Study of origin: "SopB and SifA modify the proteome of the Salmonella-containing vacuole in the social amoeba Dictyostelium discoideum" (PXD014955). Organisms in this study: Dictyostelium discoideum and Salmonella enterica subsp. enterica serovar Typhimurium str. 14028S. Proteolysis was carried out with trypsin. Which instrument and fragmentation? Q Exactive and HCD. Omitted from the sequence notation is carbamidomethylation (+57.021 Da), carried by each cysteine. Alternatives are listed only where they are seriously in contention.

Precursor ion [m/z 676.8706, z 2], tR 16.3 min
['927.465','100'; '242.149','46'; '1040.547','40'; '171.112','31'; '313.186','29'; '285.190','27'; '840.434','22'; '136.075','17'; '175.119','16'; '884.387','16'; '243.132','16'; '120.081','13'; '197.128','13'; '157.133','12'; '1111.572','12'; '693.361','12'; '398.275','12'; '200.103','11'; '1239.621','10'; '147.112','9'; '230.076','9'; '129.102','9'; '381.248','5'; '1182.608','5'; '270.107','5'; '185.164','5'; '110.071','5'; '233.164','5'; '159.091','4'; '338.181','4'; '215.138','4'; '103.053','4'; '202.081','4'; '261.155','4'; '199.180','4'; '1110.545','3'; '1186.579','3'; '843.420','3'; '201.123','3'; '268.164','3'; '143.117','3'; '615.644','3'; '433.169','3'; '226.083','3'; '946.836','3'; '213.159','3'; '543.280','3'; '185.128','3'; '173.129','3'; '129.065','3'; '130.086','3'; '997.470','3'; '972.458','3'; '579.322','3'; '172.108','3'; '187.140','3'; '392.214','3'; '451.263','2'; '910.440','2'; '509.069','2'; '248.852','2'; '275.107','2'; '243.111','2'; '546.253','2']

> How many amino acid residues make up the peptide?
12 residues long.

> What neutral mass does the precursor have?
1351.727 Da, from (m/z − 1.00728) × 2.

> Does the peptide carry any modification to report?
The answer is no.

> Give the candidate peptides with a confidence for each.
{"LGAAISFNQLYR": 0.99}

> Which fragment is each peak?
y7 (927.465); b3 (242.149); y8 (1040.547); b2 (171.112); b4 (313.186); a4 (285.190); y6 (840.434); imm(Y) (136.075); y1 (175.119); imm(F) (120.081); int AI-CO (157.133); y5 (693.361); int GAA (200.103); y10 (1182.608); y2 (338.181); int IS (201.123); a2 (143.117); int AI (185.128); int IS-CO (173.129); int GA (129.065); y4 (579.322); y3 (451.263); y7-NH3 (910.440)

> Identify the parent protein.
DNA-dependent protein kinase catalytic subunit (dnapkcs, Q54UC0, Dictyostelium discoideum), residues 1161 to 1172.

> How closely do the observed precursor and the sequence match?
The expected m/z is 676.8697, making the error +1.3 ppm.